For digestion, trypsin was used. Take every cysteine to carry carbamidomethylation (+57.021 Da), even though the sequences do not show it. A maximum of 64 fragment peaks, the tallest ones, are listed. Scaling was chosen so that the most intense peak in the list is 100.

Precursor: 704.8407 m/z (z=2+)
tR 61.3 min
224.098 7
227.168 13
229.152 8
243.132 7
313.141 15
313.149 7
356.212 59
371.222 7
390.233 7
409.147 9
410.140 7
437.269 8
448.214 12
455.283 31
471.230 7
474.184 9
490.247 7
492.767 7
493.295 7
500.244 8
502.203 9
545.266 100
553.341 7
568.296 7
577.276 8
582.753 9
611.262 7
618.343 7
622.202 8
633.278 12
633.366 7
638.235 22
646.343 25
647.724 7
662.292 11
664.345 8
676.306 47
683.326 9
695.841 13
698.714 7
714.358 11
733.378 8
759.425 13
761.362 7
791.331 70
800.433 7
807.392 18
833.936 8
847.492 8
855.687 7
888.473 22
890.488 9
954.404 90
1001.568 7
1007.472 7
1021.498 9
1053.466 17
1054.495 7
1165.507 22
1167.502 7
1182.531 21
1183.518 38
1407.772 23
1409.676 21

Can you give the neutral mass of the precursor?
1407.667 Da = 2 × (m/z − 1.00728).

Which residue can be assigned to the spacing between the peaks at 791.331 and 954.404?
The gap equals 163.073 and corresponds to tyrosine (Y), which has a residue mass of 163.063.

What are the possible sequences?
IIEVYDMPDWK, very strong, 99%

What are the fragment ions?
y3 = 448.214, y4 = 545.266, y5 = 676.306, y6 = 791.331, y7 = 954.404, y8 = 1053.466, b3 = 356.212, b4 = 455.283, b5 = 618.343, b6 = 733.378, y9-H2O 2+ = 582.753, b4-H2O = 437.269, precursor-H2O 2+ = 695.841, int. IE = 243.132

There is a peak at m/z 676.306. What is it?
Peak m/z 676.306 -> y5: the last 5 residues (MPDWK), charge 1+.

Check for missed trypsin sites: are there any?
There are none.

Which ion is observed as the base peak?
The peak at m/z 545.266 is y4: the last 4 residues (PDWK), charge 1+.

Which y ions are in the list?
y3, y4, y5, y6, y7 and y8.